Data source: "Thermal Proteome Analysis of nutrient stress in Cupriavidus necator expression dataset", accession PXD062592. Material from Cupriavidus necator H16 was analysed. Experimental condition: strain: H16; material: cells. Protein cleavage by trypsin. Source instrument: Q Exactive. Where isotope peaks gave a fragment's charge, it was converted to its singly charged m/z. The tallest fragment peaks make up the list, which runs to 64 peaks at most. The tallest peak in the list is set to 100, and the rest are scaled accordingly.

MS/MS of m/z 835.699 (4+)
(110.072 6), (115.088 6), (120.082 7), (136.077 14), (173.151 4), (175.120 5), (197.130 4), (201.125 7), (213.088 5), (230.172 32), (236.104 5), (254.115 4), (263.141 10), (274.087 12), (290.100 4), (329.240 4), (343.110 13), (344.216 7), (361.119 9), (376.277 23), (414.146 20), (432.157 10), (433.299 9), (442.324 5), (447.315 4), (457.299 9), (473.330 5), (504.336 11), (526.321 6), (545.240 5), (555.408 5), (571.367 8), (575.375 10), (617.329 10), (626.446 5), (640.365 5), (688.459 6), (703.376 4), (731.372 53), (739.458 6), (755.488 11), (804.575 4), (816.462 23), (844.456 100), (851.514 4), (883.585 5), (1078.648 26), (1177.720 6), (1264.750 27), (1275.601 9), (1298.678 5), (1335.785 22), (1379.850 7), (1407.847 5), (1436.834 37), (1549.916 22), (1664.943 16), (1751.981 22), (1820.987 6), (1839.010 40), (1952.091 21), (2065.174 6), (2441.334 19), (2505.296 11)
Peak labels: 376.277 y1; 804.575 y3; 1078.648 y5; 1177.720 y6; 1264.750 y7; 1335.785 y8; 1436.834 y9; 1549.916 y10; 1664.943 y11; 1751.981 y12; 1839.010 y13; 1952.091 y14; 2065.174 y15; 344.216 b1; 457.299 b2; 617.329 b3; 731.372 b4; 844.456 b5; 1275.601 b9; 1820.987 y13-H2O; 703.376 a4; 816.462 a5; 201.125 int LS; 274.087 int P(ox)C(cam); 290.100 int SSD; 343.110 int P(ox)C(cam)S-H2O; 361.119 int P(ox)C(cam)S; 432.157 int P(ox)C(cam)SA; 545.240 int P(ox)C(cam)SAL; 230.172 cleaved tag
Best candidate: (tmt)-NLC(cam)NIP(ox)C(cam)SALLSSDITASVNC(cam)AK(tmt)K(tmt), more likely than not
Measured neutral mass: 3338.767 Da